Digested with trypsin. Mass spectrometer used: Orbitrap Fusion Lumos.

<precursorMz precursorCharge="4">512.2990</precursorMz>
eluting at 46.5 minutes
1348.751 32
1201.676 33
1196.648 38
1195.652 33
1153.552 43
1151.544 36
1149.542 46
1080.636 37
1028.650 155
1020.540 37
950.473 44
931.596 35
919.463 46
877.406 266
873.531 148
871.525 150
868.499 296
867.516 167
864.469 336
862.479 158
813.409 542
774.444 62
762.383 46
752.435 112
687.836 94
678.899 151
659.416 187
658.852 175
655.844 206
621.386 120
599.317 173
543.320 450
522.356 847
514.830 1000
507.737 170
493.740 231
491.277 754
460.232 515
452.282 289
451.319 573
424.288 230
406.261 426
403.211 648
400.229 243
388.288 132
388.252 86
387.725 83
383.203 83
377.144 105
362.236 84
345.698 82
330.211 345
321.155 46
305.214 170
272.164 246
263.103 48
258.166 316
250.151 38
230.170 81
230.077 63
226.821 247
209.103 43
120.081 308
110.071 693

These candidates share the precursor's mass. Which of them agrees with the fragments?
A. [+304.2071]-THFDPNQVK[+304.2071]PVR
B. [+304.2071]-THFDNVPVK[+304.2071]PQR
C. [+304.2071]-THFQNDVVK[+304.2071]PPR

B, i.e. [+304.2071]-THFDNVPVK[+304.2071]PQR. b and y ions matched to peaks: 8 for A, 14 for B and 6 for C.

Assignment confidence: near certain, 98%
Explained peaks: 514.830 y(6)^2+; 110.071 imm. H; 403.211 b(4)^2+; 460.232 b(5)^2+; 543.320 b(2); 406.261 b(1); 120.081 imm. F; 272.164 b(2)^2+; 400.229 y(3); 599.317 b(8)-17^2+; 305.214 whole tag; 1028.650 y(6); 678.899 y(9)^2+; 621.386 y(8)^2+; 752.435 y(10)^2+; 377.144 int(FDN); 383.203 y(3)-17; 345.698 b(3)^2+; 230.077 int(DN); 263.103 int(FD); 919.463 b(5); 931.596 y(5)
Looks chimeric with: [+304.2071]-FM[+15.9949]YDHAK[+304.2071]/3 at m/z 512.61, with 451.319 y(1); 522.356 y(2); 659.416 y(3); 762.383 b(3); 774.444 y(4); 877.406 b(4)